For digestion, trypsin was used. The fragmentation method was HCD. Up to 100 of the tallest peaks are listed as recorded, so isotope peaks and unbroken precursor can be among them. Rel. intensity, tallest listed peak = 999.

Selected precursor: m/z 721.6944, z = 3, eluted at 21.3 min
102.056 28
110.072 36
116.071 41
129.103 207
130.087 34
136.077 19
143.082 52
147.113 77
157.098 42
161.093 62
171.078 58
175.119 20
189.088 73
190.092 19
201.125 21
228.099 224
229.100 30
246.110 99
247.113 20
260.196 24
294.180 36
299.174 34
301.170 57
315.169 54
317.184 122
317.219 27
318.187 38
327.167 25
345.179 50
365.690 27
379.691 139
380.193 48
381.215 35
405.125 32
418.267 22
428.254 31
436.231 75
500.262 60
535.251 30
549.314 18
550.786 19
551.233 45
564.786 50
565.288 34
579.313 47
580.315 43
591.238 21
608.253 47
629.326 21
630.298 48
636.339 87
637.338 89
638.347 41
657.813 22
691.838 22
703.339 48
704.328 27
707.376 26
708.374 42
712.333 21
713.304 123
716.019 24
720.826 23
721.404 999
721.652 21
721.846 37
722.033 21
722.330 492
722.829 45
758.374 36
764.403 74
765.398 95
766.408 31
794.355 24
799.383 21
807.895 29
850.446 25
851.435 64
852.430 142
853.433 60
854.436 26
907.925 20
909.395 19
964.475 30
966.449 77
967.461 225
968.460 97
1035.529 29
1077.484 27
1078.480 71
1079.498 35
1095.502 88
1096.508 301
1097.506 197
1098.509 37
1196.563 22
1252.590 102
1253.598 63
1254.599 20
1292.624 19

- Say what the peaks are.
  147.113 (y1 +K); 260.196 (y2 +L); 418.267 (y4 +SA); 549.314 (y5 +M); 850.446 (y8 +SVD); 964.475 (y9 +N); 1035.529 (y10 +A); 1292.624 (y12 +QE); 703.339 (y13^2 +I); 629.326 (b5); 315.169 (b5^2); 758.374 (b6 +E); 379.691 (b6^2); 436.231 (b7^2 +I); 500.262 (b8^2 +Q); 564.786 (b9^2 +E); 807.895 (b14^2); 129.103 (y1-H2O); 130.087 (y1-NH3); 201.125 (y4-NH3^2); 691.838 (b12-H2O^2); 799.383 (b14-NH3^2); 907.925 (b16-H2O^2); 716.019 (precursor-NH3^3); 380.193 (int HEI); 102.056 (immonium E); 110.072 (immonium H); 565.288 (b9^2 M+1)

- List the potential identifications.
  HRTPHEIQEANSVDMSALK (very strong, 99%)

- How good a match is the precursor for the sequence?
  Calculated m/z 721.6919 implies an error of +3.5 ppm.

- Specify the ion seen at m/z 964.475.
  Assignment for m/z 964.475: y9, i.e. the last 9 residues (NSVDMSALK), charge 1+.